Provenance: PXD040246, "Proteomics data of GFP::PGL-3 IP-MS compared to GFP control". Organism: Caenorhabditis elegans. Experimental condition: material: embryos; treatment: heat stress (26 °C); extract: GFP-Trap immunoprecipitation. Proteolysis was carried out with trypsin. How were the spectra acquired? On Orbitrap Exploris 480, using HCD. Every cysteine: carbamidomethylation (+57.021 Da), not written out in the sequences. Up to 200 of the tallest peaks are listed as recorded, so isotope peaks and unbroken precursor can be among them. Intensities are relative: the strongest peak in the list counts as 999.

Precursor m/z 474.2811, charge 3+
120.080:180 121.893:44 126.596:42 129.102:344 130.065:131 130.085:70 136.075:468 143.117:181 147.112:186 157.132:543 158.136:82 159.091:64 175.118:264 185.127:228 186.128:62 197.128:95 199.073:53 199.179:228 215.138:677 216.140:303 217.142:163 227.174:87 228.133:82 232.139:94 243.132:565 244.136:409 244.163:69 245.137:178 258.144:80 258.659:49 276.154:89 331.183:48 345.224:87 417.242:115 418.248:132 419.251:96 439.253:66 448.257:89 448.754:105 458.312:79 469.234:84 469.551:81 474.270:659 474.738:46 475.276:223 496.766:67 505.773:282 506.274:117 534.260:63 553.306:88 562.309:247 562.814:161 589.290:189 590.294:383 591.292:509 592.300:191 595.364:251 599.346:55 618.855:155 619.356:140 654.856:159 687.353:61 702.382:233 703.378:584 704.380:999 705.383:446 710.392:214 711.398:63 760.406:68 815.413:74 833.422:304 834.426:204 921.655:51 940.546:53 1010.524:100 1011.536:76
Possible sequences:
#1 AIIIDGKN(+0.98)HLLGR - 99%
PTMs: deamidation on N8
Molecular formula: C63H109N19O18
Monoisotopic mass: 1419.8198 Da
Bond coverage: 10 of 12
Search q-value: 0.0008
Order not shown by the fragments: A1-I2, G6-K7
Peak identities: {"175.118": "y1", "232.139": "y2", "345.224": "y3", "458.312": "y4", "595.364": "y5", "710.392": "y6", "448.257": "y8^2+", "1010.524": "y9", "505.773": "y9^2+", "562.309": "y10^2+", "618.855": "y11^2+", "185.127": "b2", "496.766": "y9-H2O^2+", "553.306": "y10-H2O^2+", "157.132": "a2", "158.136": "a2 iso1", "186.128": "b2 iso1", "506.274": "y9^2+ iso1", "562.814": "y10^2+ iso1", "619.356": "y11^2+ iso1", "711.398": "y6 iso1", "1011.536": "y9 iso1"}